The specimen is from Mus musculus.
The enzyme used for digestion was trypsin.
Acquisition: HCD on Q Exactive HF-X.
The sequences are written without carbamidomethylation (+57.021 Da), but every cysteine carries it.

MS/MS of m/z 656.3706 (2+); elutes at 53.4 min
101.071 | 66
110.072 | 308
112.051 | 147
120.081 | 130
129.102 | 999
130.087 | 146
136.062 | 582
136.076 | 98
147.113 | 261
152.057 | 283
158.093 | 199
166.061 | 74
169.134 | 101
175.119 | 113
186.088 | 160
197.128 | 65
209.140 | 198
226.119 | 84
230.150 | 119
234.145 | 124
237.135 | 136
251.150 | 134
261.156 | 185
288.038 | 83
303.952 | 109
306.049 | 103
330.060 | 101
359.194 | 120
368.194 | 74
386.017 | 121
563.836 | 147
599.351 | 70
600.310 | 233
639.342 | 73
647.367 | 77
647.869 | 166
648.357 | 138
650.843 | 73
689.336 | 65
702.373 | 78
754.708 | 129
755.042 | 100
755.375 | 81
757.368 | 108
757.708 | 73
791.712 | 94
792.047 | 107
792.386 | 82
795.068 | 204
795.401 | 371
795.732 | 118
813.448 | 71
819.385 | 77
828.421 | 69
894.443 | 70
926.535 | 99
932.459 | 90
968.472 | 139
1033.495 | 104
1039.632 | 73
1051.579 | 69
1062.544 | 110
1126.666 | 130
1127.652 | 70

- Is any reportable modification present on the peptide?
  The answer is no.

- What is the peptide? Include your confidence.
  NASLIRPLGEGGK (prob. 99%)

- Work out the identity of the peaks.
  y1-18 at 129.102, y1-17 at 130.087, y1 at 147.113, a2 at 158.093, b2 at 186.088, y3 at 261.156, b4-18 at 368.194, y11^2 at 563.836, y12^2 at 599.351, y7-18 at 639.342, parent-18^2 at 647.367, parent-17^2 at 647.869, y8 at 813.448, y9 at 926.535, y10 at 1039.632, b10 at 1051.579, y11 at 1126.666

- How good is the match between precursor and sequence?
  Using the theoretical m/z of 656.3726, one obtains an error of -3.0 ppm.

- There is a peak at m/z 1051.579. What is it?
  You are looking at b10 at m/z 1051.579, which corresponds to the first 10 residues (NASLIRPLGE), charge 1+.